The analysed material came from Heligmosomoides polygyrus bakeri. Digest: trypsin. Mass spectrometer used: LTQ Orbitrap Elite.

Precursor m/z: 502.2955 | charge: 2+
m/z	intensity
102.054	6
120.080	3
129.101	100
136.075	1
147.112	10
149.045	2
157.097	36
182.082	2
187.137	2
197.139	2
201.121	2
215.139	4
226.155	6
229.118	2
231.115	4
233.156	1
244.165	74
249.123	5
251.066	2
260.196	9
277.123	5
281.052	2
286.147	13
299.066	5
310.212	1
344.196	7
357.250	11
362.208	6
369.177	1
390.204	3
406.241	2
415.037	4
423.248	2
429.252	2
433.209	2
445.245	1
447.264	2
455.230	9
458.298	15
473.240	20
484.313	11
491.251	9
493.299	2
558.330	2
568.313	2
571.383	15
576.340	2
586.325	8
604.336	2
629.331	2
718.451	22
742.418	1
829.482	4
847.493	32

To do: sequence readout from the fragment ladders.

The neutral mass calculated from the precursor m/z 502.2955 and charge 2+ is 1002.576 Da.

y series from the C-terminal end, starting value H2O + H+ (19.018):
y1 147.112: +128.094 = K
y2 244.165: +97.053 = P
y3 357.250: +113.085 = L/I
y4 458.298: +101.048 = T
y5 571.383: +113.085 = L/I
y6 718.451: +147.068 = F
y7 847.493: +129.042 = E
From the final y ion to the full peptide (MH+): 156.09 = a gap consistent with R, or G + V

b ladder from the N-terminus, baseline proton = 1.007:
b ion 157.097: +156.090 = a gap consistent with R, or G + V
b ion 433.209: +276.112 = a gap consistent with E + F

Sequence with mass gaps: <gap 156.090>EFLTLPK. Any L could be I.

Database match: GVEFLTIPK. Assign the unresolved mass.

- GV: calculated 156.090, observed 156.090
Total: 1002.575 Da calculated, 1002.576 Da from the precursor.

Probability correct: 0.99
Annotation:
129.101 a2
244.165 y2
157.097 b2
847.493 y7
718.451 y6
458.298 y4
571.383 y5
357.250 y3
147.112 y1
491.251 int EFLT
344.196 int FLT-H2O
226.155 y2-H2O
362.208 int FLT
102.054 Imm-E
829.482 y7-H2O
215.139 int LT
120.080 Imm-F
390.204 int EFL
433.209 b4
629.331 b6-H2O
229.118 int VE
742.418 b7-H2O